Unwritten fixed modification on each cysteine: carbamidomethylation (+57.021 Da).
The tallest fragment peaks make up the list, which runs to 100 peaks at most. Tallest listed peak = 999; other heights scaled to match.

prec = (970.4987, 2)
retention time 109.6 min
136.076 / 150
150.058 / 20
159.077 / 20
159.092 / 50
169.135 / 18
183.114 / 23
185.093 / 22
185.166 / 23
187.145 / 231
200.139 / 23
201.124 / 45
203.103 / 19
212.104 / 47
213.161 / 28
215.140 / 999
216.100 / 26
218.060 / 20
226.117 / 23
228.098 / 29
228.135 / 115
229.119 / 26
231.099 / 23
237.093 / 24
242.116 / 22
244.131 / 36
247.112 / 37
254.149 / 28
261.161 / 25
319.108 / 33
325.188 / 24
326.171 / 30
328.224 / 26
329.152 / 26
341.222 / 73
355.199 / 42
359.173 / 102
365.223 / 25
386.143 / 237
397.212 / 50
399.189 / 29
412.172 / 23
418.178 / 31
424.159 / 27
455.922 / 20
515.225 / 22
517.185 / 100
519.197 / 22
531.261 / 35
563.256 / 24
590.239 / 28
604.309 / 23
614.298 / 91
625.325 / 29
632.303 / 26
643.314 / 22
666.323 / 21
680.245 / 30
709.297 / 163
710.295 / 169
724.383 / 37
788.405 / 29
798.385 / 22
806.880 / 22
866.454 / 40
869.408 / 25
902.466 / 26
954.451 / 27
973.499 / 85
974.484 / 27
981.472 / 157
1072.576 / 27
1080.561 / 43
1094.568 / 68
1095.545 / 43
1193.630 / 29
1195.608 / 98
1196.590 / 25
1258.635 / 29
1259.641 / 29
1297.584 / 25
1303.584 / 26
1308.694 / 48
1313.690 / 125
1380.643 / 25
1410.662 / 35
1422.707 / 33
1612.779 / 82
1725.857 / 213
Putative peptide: TLTGCVIDSGDGVTHVIPV
Estimated confidence: 0.85
Modifications: only the fixed ones
Chemical formula: C83H138N22O29S
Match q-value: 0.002
From protein: Actin-related protein 3 (NEMVEDRAFT_v1g165941, A7S3B3)
Location: 162-180
Neutral mass: 1938.983 Da
Specificity: one end was not made by the enzyme
Fragment annotation: 187.145 a2; 215.140 b2; 319.108 int TGC; 328.224 y3; 355.199 b4-H2O; 418.178 int TGCV; 515.225 b5-H2O; 614.298 b6-H2O; 632.303 b6; 806.880 b16^2+; 1080.561 y11; 1195.608 y12; 1308.694 y13; 1612.779 b16; 1725.857 b17

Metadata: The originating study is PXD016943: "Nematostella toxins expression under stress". Sample: Nematostella vectensis. Peptides were generated by digestion with trypsin. MS2 spectra: HCD, acquired on Q Exactive.